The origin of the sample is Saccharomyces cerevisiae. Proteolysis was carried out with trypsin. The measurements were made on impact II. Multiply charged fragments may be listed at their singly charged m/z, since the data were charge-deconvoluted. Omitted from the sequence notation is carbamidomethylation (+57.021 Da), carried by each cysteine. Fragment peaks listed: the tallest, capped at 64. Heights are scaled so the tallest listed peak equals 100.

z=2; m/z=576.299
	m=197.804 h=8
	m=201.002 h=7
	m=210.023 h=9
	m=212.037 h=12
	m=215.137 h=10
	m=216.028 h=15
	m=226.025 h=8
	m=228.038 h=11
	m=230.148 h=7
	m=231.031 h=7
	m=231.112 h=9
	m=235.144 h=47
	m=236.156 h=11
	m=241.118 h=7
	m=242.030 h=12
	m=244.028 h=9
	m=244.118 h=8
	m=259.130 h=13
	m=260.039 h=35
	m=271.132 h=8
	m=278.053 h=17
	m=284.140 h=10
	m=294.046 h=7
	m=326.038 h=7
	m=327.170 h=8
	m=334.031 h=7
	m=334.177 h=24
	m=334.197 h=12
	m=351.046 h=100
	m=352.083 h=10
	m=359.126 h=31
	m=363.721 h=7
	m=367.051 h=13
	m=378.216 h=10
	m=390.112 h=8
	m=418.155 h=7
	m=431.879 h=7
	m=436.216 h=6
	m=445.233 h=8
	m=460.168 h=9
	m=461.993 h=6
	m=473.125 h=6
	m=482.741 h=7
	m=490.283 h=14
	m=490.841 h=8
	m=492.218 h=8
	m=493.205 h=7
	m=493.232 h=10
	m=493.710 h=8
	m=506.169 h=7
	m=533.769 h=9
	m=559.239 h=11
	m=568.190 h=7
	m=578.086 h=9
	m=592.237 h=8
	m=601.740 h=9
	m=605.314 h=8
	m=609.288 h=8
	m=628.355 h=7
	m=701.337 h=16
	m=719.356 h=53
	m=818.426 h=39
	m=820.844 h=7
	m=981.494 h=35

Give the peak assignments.
m/z 490.283: y4
m/z 605.314: y5 +D
m/z 719.356: y6 +N
m/z 818.426: y7 +V
m/z 981.494: y8 +Y
m/z 334.177: b3 +GIY
m/z 460.168: int(NDET)

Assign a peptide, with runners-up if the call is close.
  GIYVNDETIK	99%

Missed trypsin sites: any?
None were missed.